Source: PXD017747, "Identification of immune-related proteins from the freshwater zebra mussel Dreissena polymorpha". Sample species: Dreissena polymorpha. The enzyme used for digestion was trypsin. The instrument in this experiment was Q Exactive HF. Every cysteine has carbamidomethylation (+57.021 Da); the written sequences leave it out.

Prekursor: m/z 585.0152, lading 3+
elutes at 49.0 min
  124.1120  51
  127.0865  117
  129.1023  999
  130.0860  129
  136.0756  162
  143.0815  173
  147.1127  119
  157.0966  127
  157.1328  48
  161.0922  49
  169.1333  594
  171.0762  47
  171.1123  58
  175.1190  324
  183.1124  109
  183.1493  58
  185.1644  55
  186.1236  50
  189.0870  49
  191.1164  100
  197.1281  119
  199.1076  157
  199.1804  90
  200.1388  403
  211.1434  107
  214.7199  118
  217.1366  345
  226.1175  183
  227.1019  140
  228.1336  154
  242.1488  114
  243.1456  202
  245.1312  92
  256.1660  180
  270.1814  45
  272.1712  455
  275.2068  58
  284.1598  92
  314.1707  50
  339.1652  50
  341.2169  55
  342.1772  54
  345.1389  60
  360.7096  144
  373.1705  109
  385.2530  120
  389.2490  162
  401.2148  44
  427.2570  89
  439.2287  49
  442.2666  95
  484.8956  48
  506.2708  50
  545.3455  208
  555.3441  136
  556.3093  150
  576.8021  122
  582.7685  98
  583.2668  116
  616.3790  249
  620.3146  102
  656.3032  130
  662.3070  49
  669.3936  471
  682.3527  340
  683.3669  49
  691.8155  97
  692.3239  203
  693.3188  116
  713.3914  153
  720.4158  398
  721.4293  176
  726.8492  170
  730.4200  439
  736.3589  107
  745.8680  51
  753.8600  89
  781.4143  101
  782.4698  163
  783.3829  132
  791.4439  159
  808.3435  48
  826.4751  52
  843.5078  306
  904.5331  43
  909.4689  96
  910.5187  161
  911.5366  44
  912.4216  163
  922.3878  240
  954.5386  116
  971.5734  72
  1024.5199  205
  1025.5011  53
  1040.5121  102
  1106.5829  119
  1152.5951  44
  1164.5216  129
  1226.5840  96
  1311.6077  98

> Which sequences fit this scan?
1. NLKAELLQLNAGVNKK - 99%

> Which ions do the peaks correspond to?
y1 at 147.11, y2 at 275.21, y3 at 389.25, y5 at 545.35, y6 at 616.38, y7 at 730.42, y8 at 843.51, y9 at 971.57, b2 at 228.13, b5 at 556.31, b6 at 669.39, b7 at 782.47, b8 at 910.52, y1-H2O at 129.10, y1-NH3 at 130.09, y7-NH3 at 713.39, y8-NH3 at 826.48, y9-NH3 at 954.54, a2 at 200.14, internal AEL at 314.17, internal NAGV at 342.18, internal AELL at 427.26, internal LKAE at 442.27
Another precursor seems to contribute: STLPEADKEYNSIMR (3+), giving y1 at 175.12, b2 at 189.09, y5 at 620.31, y6 at 783.38, y7 at 912.42, y8 at 1040.51, y10 at 1226.58